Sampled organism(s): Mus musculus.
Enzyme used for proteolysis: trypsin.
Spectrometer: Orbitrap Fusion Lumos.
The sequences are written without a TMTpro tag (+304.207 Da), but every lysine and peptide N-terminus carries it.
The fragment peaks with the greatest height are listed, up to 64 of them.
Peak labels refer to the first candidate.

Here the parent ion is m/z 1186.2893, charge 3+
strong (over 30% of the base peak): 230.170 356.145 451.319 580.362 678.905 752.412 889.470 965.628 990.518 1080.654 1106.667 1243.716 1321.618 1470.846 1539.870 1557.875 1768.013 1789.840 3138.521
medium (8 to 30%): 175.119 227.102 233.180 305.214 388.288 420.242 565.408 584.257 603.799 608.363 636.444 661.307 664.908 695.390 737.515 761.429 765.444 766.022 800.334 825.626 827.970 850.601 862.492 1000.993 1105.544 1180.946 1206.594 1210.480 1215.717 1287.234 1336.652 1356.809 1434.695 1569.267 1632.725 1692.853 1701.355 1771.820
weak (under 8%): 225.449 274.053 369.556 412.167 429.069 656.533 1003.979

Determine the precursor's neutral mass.
The neutral mass is 3555.846 Da, from (m/z − 1.00728) × 3.

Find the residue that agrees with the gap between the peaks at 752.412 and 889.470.
That is a gap of 137.058, so it matches histidine (H) (residue mass 137.059).

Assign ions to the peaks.
451.32 [y1 +K]; 580.36 [y2 +E]; 695.39 [y3 +D]; 752.41 [y4 +G]; 889.47 [y5 +H]; 990.52 [y6 +T]; 1105.54 [y7 +N[Deamidated]]; 1206.59 [y8 +T]; 603.80 [y8(2+)]; 1321.62 [y9 +D]; 661.31 [y9(2+)]; 1434.70 [y10 +I]; 1789.84 [y13 +PEE]; 737.52 [b1 +K]; 850.60 [b2 +L]; 965.63 [b3 +D]; 1080.65 [b4 +D]; 1243.72 [b5 +Y]; 1356.81 [b6 +L]; 678.91 [b6(2+)]; 1470.85 [b7 +N]; 1557.88 [b8 +S]; 827.97 [b9(2+) +P]; 1768.01 [b10 +L]; 1771.82 [y13-18]; 1539.87 [b8-18]; 1215.72 [a5]; 227.10 [int. PE]; 356.15 [int. PEE]; 584.26 [int. PEEID]; 305.21 [tag ion]

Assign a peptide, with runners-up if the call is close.
KLDDYLNSPLPEEIDTN[Deamidated]THGDEK (prob. 99%)

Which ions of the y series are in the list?
y1, y2, y3, y4, y5, y6, y7, y8, y9, y10 and y13.

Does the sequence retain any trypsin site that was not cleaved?
1 missed: after K1.

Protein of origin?
Chloride intracellular channel protein 5 (Clic5, Q8BXK9), residues 147 to 169.

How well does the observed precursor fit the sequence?
The m/z should be 1186.2874 in theory, so the error is +1.6 ppm.